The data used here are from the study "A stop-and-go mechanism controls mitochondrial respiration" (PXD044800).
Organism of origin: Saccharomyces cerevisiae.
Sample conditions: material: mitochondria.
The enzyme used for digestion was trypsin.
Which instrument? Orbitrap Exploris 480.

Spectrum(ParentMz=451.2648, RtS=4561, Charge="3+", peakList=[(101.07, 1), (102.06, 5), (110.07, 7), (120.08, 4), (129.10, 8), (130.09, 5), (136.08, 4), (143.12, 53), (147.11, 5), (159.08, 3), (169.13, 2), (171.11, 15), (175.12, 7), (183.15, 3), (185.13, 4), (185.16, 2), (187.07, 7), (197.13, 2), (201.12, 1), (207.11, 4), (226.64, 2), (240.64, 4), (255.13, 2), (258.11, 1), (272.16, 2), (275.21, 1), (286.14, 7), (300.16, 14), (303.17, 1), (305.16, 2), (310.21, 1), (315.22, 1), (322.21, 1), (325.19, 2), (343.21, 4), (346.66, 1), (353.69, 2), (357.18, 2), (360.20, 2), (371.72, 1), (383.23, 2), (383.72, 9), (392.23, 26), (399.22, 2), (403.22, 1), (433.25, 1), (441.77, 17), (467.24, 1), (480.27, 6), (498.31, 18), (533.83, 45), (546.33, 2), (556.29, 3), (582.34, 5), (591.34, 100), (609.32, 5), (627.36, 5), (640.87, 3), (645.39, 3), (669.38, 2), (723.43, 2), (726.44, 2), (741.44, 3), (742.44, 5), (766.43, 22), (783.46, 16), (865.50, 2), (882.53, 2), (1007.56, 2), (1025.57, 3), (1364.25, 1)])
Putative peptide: AVDALVPIGRGQR
How sure: 0.99
PTMs: none
Formula: C58H102N20O17
Monoisotopic mass: 1350.7732 Da
Mass error: -0.5 ppm
Matched intensity: 77%
Bond coverage: 9 of 12
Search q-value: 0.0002
Source protein: ATP synthase subunit alpha, mitochondrial (ATP1, P07251)
Position in protein: 189-201
Taxon: Saccharomyces cerevisiae
Stretches of unproven order: P7-R10
Peak annotations:
* 101.07 = immonium Q
* 143.12 = a2+
* 159.08 = int(DA-CO)
* 169.13 = int(VP-CO)
* 171.11 = b2+
* 175.12 = y1+
* 185.13 = int(AL)
* 187.07 = int(DA)
* 197.13 = int(VP)
* 286.14 = b3+
* 300.16 = int(DAL)
* 303.17 = y2+
* 310.21 = int(LVP)
* 357.18 = b4+
* 360.20 = y3+
* 383.72 = y7-NH3++
* 392.23 = y7++
* 433.25 = y8-NH3++
* 441.77 = y8++
* 498.31 = y9++
* 533.83 = y10++
* 556.29 = y5-NH3+
* 582.34 = y11-H2O++
* 591.34 = y11++
* 640.87 = y12++
* 669.38 = y6-NH3+
* 766.43 = y7-NH3+
* 783.46 = y7+
* 865.50 = y8-NH3+
* 882.53 = y8+